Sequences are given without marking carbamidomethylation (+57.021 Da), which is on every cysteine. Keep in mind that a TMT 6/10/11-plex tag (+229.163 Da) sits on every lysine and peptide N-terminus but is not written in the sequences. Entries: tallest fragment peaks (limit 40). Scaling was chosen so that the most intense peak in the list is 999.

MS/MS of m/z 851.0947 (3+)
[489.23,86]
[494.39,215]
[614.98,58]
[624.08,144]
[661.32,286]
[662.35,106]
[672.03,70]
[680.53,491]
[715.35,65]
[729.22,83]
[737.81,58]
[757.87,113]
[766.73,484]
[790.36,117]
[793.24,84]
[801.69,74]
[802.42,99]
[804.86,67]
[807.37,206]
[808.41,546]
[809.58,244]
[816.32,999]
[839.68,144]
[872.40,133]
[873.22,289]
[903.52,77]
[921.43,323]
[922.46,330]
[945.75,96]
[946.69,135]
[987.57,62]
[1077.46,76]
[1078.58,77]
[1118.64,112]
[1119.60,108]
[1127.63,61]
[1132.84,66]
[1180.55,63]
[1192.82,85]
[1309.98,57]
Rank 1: AVEDATNGMQLDGVIFN(deam)GNSLR (0.75) or AVEDATNGMQLDGVIFNGN(deam)SLR (0.05)
Positional isomers that this scan does not fully resolve.
Source protein: Splicing factor U2AF 50 kDa subunit (PAPYR_10408, A0ABQ8UD87)
Protein positions: 294-315
Protein's organism: Paratrimastix pyriformis
Measured neutral mass: 2550.262 Da
Explained peaks under the best match:
489.23	y4
494.39	b8++
661.32	y6
662.35	y6 13C
680.53	b11++
715.35	b5
737.81	b12++
766.73	b13++
790.36	y7-H2O
802.42	y15-H2O++
807.37	b14-H2O++ or b14-NH3++
808.41	y7
809.58	y7 13C
816.32	b6 or b14++
872.40	b15++
903.52	y8-H2O
921.43	y8
987.57	b8
1077.46	y10
1118.64	b9

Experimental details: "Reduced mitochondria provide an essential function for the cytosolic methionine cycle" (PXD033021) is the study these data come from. The analysed material came from Paratrimastix pyriformis. Conditions of this sample: material: cells; tmt channels: differential centrifugation subcellular fractions (LOPIT). Proteolytic enzyme: trypsin. The instrument was Orbitrap Fusion, and the fragmentation method was CID. Fragment tolerance: 0.5 m/z.